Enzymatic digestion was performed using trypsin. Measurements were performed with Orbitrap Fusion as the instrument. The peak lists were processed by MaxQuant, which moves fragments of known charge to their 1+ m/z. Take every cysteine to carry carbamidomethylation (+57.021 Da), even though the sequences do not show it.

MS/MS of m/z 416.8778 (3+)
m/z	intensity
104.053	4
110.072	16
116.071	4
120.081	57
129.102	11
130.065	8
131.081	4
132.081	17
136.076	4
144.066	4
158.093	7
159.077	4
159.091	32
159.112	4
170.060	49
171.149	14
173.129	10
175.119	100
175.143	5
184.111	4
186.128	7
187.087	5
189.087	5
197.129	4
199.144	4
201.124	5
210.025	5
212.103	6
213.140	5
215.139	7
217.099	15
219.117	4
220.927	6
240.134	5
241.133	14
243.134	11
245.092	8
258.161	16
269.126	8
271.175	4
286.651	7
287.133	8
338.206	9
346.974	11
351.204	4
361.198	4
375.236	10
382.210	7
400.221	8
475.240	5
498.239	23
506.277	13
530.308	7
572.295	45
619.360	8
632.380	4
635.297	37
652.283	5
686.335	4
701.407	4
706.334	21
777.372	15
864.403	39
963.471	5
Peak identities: 175.12: y1 +R, 777.37: y6, 864.40: y7 +S, 963.47: y8 +V, 189.09: b2 +TS, 158.09: y1-17, 287.13: y2-17
Peptide candidates: {"TSPVSDTRTER": "near certain"}
PTMs: none | Precursor error: +0.8 ppm | Intensity explained: 22% | Cleavages seen: 5 of 10 | Protein match: Transcription elongation regulator 1-like protein (TCERG1L, Q5VWI1) | Protein positions: 281-291 | Species: Homo sapiens | Order not shown by the fragments: T1-S2, D6-E10